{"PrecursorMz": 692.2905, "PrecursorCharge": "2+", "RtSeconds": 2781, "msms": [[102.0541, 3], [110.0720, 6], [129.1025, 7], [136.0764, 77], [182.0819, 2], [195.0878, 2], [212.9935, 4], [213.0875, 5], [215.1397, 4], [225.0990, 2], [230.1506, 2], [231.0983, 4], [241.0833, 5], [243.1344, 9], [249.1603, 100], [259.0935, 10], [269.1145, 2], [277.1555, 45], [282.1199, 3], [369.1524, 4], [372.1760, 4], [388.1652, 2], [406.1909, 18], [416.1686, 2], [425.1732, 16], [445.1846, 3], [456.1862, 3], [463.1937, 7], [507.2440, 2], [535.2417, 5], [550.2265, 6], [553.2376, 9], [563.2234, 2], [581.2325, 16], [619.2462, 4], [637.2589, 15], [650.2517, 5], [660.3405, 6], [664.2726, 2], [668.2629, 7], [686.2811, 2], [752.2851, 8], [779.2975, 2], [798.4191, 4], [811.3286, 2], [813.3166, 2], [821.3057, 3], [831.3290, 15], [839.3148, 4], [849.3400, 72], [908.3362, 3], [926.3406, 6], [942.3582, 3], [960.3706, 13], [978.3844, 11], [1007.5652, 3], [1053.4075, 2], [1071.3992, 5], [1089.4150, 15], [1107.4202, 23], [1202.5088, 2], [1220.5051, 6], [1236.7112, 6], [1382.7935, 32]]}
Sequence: YLEEPDSSGHSY
Estimated confidence: very strong, 99%
Mods: none | Chemical formula: C60H82N14O24 | Error: +2.7 ppm | Intensity explained: 79% | Bonds covered: 10 of 11 | Organism: Homo sapiens | Observed mass: 1382.566 Da | Residues the ladder does not order: G9-H10
Explained peaks:
102.0541 → imm. E
110.0720 → imm. H
136.0764 → imm. Y
182.0819 → y1
195.0878 → GH internal
213.0875 → PD internal
215.1397 → LE-CO internal
225.0990 → HS internal
231.0983 → EE-CO internal
241.0833 → EE-H2O internal
243.1344 → LE internal
249.1603 → a2
259.0935 → EE internal
269.1145 → y2
277.1555 → b2
282.1199 → SGH internal
369.1524 → SSGH internal
372.1760 → LEE internal
388.1652 → y3-H2O
416.1686 → y8-H2O++
425.1732 → y8++
445.1846 → y4-H2O
463.1937 → y4
507.2440 → a4
535.2417 → b4
550.2265 → y5
581.2325 → PDSSGH internal
619.2462 → y6-H2O
637.2589 → y6
752.2851 → y7
831.3290 → y8-H2O
849.3400 → y8
960.3706 → y9-H2O
978.3844 → y9
1089.4150 → y10-H2O
1107.4202 → y10
1202.5088 → b11
1220.5051 → y11

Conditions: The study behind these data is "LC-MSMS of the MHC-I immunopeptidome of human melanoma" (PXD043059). Origin (species): Homo sapiens. No protease digestion was performed before the peptides were measured. The mass spectrometer used for acquisition was orbitrap.